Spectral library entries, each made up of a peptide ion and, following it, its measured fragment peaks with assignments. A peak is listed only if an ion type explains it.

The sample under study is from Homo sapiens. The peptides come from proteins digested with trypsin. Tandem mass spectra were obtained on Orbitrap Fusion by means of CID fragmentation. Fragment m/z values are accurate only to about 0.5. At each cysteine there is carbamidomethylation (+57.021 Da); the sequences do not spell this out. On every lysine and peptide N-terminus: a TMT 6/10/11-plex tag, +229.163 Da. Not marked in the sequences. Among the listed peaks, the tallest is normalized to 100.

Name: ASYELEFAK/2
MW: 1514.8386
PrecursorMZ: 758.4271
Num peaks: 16
301.3 22 b1+
376.3 53 y1+
388.2 24 b2+
447.4 39 y2+
551.3 21 b3+
594.5 100 y3+
723.2 86 y4+
749.4 75 parent-H2O++
793.3 46 b5+
836.4 74 y5+
922.2 86 b6+
965.3 36 y6+
1069.2 41 b7+
1128.3 23 y7+
1140.3 36 b8+
1215.4 51 y8+
How sure: 0.99